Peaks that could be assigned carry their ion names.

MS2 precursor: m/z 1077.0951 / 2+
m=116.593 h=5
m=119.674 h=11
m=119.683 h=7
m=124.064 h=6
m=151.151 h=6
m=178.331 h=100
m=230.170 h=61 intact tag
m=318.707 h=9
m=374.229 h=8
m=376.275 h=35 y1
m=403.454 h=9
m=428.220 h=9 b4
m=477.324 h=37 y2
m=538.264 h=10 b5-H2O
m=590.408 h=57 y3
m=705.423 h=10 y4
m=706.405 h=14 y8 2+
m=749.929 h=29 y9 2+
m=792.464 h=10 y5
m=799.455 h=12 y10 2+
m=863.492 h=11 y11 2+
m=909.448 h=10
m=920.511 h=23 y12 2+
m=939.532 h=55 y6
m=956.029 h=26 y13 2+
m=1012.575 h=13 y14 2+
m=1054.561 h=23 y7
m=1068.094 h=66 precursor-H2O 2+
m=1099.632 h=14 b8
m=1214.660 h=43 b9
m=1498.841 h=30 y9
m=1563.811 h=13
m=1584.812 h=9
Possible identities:
1) ELANQVSK(tmt)DFSDITK(tmt) 0.99
Theoretical neutral mass: 2152.1781 Da | Precursor mass error: -1.2 ppm | Bond coverage: 14 of 14 | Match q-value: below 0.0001 | Protein: Nucleolar RNA helicase 2 (DDX21, Q9NR30) | Protein positions: 271-285 | Taxon: Homo sapiens | Measured neutral mass: 2152.176 Da

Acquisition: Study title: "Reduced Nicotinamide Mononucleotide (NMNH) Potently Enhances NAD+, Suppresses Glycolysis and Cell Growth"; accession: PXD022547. Material from Homo sapiens was analysed. Sample details: material: cultured cells. The proteins had been digested by trypsin. Spectra were recorded on Orbitrap Fusion Lumos using HCD fragmentation.